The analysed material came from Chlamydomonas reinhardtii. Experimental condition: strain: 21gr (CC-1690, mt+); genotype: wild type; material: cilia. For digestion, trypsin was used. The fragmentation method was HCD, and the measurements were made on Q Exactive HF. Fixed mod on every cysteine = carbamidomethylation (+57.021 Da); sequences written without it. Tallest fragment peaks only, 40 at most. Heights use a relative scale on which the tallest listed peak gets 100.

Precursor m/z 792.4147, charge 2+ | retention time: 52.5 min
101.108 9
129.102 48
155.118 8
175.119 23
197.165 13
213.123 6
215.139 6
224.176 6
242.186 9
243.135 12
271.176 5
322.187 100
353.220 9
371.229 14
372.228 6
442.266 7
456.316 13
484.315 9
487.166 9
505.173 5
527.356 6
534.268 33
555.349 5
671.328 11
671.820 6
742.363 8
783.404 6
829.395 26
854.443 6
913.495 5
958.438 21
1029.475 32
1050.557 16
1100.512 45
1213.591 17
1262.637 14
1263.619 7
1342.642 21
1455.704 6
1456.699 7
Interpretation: KLEIAAESAHPDFR
Certainty: high
Modified residues: none | Calculated mass: 1582.8104 Da | Mass error: +2.8 ppm | Intensity explained: 78% | Bonds covered: 11 of 13 | Residues whose order the peaks leave open: K1-L2, P11-D12
Marked peaks:
m/z 175.12: y1
m/z 322.19: y2
m/z 534.27: y4
m/z 671.33: y5
m/z 742.36: y6
m/z 829.40: y7
m/z 958.44: y8
m/z 1029.48: y9
m/z 1100.51: y10
m/z 1213.59: y11
m/z 1342.64: y12
m/z 671.82: y12^2
m/z 242.19: b2
m/z 371.23: b3
m/z 484.32: b4
m/z 555.35: b5
m/z 913.50: b9
m/z 1050.56: b10
m/z 1262.64: b12
m/z 224.18: b2-H2O
m/z 353.22: b3-H2O
m/z 101.11: a1
m/z 456.32: a4
m/z 527.36: a5
m/z 783.40: precursor-H2O^2
m/z 215.14: internal LE-CO
m/z 243.14: internal LE